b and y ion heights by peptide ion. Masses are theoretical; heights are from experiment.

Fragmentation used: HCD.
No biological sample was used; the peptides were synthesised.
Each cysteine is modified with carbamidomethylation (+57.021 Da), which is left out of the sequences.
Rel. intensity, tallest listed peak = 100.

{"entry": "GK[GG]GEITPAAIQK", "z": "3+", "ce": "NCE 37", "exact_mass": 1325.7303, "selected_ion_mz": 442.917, "peaks": {"627.382": [100, "y6"], "530.330": [57, "y5"], "314.195": [51, "y6++"], "275.171": [46, "y2"], "459.293": [42, "y4"], "599.315": [31, "b5"], "388.255": [30, "y3"], "300.167": [27, "b2"], "486.231": [27, "b4"], "147.113": [25, "y1"], "357.188": [10, "b3"], "700.362": [7, "b6"], "514.293": [5, "y10++"], "728.430": [5, "y7"]}}

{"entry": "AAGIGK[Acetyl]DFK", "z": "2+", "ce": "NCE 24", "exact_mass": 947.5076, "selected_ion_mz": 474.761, "peaks": {"636.335": [100, "y5"], "806.441": [88, "y7"], "143.081": [31, "b2"], "200.103": [17, "b3"], "439.243": [14, "y8++"], "403.724": [13, "y7++"], "749.419": [12, "y6"], "294.181": [11, "y2"], "313.187": [8, "b4"], "877.478": [8, "y8"], "375.213": [5, "y6++"], "409.208": [5, "y3"], "579.314": [5, "y4"], "147.113": [2, "y1"], "655.341": [2, "b7"], "318.671": [1, "y5++"]}}

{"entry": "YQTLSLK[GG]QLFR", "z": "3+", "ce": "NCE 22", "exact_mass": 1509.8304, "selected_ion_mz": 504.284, "peaks": {"610.362": [100, "y9++"], "292.129": [37, "b2"], "563.330": [32, "y4"], "503.296": [28, "y7++"], "403.238": [16, "y5++"], "435.271": [16, "y3"], "322.187": [14, "y2"], "559.838": [11, "y8++"], "674.391": [11, "y10++"], "459.780": [9, "y6++"], "1005.584": [7, "y7"], "393.177": [6, "b3"], "175.119": [5, "y1"], "805.468": [5, "y5"], "474.761": [4, "b7++"], "706.377": [4, "b6"], "538.790": [3, "b8++"], "506.261": [2, "b4"], "593.293": [2, "b5"], "595.332": [2, "b9++"], "918.552": [2, "y6"], "948.515": [2, "b7"], "282.169": [1, "y4++"]}}

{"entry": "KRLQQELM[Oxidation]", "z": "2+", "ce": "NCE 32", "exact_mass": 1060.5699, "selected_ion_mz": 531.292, "peaks": {"166.053": [100, "y1"], "783.447": [88, "b6"], "896.531": [64, "b7"], "279.137": [42, "y2"], "448.769": [33, "b7++"], "392.227": [29, "b6++"], "526.346": [23, "b4"], "654.405": [21, "b5"], "285.203": [7, "b2"], "933.482": [6, "y7"]}}

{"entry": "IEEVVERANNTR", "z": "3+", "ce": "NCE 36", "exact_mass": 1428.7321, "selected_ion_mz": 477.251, "peaks": {"658.831": [100, "y11++"], "594.310": [86, "y10++"], "529.789": [31, "y9++"], "243.134": [20, "b2"], "480.254": [19, "y8++"], "175.119": [14, "y1"], "366.199": [14, "y6++"], "575.290": [9, "y5"], "430.720": [8, "y7++"], "504.252": [5, "y4"], "372.177": [2, "b3"], "390.210": [1, "y3"]}}

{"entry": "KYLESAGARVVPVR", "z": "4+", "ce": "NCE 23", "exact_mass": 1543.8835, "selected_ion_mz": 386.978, "peaks": {"427.272": [100, "y8++"], "462.791": [35, "y9++"], "506.307": [34, "y10++"], "371.240": [21, "y3"], "405.250": [10, "b3"], "534.292": [8, "b4"], "621.324": [7, "b5"], "538.298": [6, "b10++"], "175.119": [5, "y1"], "398.761": [5, "y7++"], "186.124": [4, "y3++"], "292.166": [3, "b2"], "488.764": [3, "b9++"], "274.187": [2, "y2"], "570.828": [2, "y11++"], "337.873": [1, "y10+++"]}}

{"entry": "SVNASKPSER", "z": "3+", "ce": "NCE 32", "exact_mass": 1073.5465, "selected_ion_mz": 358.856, "peaks": {"488.246": [100, "y4"], "175.119": [52, "y1"], "304.162": [38, "y2"], "703.373": [27, "y6"], "616.341": [12, "y5"], "187.108": [9, "b2"], "386.203": [8, "b8++"], "391.194": [7, "y3"], "244.627": [4, "y4++"], "387.709": [4, "y7++"], "774.410": [4, "y7"], "308.674": [3, "y5++"], "352.190": [3, "y6++"], "444.730": [3, "y8++"]}}

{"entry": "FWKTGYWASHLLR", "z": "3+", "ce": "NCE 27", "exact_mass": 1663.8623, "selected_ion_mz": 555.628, "peaks": {"666.365": [100, "y11++"], "602.317": [44, "y10++"], "625.378": [24, "y5"], "334.155": [21, "b2"], "696.415": [17, "y6"], "551.793": [12, "y9++"], "538.346": [11, "y4"], "759.404": [10, "y12++"], "313.193": [8, "y5++"], "882.494": [8, "y7"], "401.287": [7, "y3"], "269.677": [6, "y4++"], "348.711": [5, "y6++"], "523.283": [5, "y8++"], "175.119": [4, "y1"], "288.203": [4, "y2"], "441.751": [4, "y7++"], "485.235": [3, "b7++"], "520.753": [3, "b8++"], "563.298": [3, "b4"], "783.382": [3, "b6"], "1102.579": [3, "y9"], "1203.627": [3, "y10"], "462.250": [2, "b3"], "632.799": [2, "b10++"], "969.462": [2, "b7"], "620.319": [1, "b5"]}}

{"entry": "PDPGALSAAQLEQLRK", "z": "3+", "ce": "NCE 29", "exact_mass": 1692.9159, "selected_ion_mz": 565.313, "peaks": {"741.425": [100, "y14++"], "213.087": [32, "b2"], "692.899": [19, "y13++"], "774.412": [11, "b15++"], "798.939": [11, "y15++"], "628.870": [9, "y11++"], "572.328": [8, "y10++"], "673.399": [8, "y5"], "908.447": [8, "b10"], "664.388": [7, "y12++"], "786.483": [7, "y6"], "544.357": [5, "y4"], "1143.648": [5, "y10"], "914.542": [4, "y7"], "985.579": [4, "y8"], "1056.616": [3, "y9"], "147.113": [2, "y1"], "303.214": [2, "y2"], "393.745": [2, "y6++"], "416.298": [2, "y3"], "438.198": [2, "b5"], "493.293": [2, "y8++"], "528.812": [2, "y9++"], "551.282": [2, "b6"], "638.314": [2, "b7"], "709.352": [2, "b8"], "457.775": [1, "y7++"], "780.389": [1, "b9"]}}